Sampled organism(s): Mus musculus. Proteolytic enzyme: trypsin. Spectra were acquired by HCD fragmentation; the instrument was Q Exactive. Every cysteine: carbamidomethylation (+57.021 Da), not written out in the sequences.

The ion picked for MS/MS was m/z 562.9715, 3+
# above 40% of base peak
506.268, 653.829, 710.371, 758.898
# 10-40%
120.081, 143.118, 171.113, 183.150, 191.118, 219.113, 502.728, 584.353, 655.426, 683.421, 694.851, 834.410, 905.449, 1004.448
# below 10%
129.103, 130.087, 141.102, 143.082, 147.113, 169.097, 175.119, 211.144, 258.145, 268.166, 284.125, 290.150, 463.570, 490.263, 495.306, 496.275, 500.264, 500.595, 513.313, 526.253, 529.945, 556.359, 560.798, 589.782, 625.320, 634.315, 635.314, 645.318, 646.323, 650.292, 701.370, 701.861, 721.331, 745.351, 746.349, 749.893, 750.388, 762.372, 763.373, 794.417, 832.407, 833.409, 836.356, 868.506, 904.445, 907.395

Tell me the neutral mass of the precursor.
Mass (neutral) 1685.893 Da, computed as (m/z − 1.00728) × 3.

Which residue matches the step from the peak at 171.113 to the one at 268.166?
It works out to 97.053, which fits proline (P) (residue mass 97.053).

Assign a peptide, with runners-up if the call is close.
#1 VAPLGEEFREGARQK: secure

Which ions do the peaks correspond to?
y_1	147.11
y_8++	496.28
y_9++	560.80
y_10++	625.32
y_11++	653.83
y_12++	710.37
y_13++	758.90
y_13+++	506.27
y_14++	794.42
y_14+++	529.95
b_2	171.11
b_3	268.17
b_9++	500.26
y_1-H2O	129.10
y_1-NH3	130.09
y_2-NH3	258.15
y_11-NH3++	645.32
y_12-H2O++	701.37
y_12-NH3++	701.86
y_13-H2O++	749.89
y_13-NH3++	750.39
a_2	143.12
AP-CO internal	141.10
AP internal	169.10
PL-CO internal	183.15
PL internal	211.14
PLGEE internal	526.25
immonium F	120.08